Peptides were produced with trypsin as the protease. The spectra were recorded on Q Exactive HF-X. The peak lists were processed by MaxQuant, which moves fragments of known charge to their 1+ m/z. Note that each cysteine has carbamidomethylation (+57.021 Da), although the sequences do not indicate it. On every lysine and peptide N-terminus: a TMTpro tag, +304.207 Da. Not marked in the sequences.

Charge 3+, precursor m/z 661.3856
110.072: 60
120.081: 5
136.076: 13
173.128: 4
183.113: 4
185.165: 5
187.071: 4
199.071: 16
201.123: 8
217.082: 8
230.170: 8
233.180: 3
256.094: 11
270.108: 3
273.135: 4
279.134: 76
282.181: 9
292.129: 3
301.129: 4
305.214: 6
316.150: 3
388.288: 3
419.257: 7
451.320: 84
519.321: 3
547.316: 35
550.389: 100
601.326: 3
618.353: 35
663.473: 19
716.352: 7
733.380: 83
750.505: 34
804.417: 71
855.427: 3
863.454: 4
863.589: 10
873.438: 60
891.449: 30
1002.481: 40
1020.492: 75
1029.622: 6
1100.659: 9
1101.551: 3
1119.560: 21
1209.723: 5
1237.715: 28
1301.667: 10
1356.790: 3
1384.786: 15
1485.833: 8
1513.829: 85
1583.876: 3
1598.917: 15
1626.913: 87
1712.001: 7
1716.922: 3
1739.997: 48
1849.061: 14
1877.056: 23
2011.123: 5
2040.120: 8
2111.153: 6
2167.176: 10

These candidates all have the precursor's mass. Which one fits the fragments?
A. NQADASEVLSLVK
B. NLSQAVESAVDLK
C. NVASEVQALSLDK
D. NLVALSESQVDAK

A, NQADASEVLSLVK. In terms of matched b and y ions, the counts are 13 for A, 3 for B, 2 for C and 2 for D.

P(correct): 99%
Marked peaks: [(451.32, "y1 +K"), (550.39, "y2 +V"), (663.47, "y3 +L"), (750.51, "y4 +S"), (863.59, "y5 +L"), (419.26, "b1 +N"), (547.32, "b2 +Q"), (618.35, "b3 +A"), (733.38, "b4 +D"), (804.42, "b5 +A"), (891.45, "b6 +S"), (1020.49, "b7 +E"), (1119.56, "b8 +V"), (601.33, "b3-NH3"), (716.35, "b4-NH3"), (873.44, "b6-H2O"), (1002.48, "b7-H2O"), (1101.55, "b8-H2O"), (1301.67, "b10-H2O"), (1513.83, "b12-H2O"), (519.32, "a2"), (863.45, "a6"), (173.13, "LS-CO internal"), (183.11, "LS-H2O internal"), (187.07, "AD internal"), (199.07, "SE-H2O internal"), (201.12, "LS internal"), (217.08, "SE internal"), (316.15, "SEV internal"), (305.21, "tag ion")]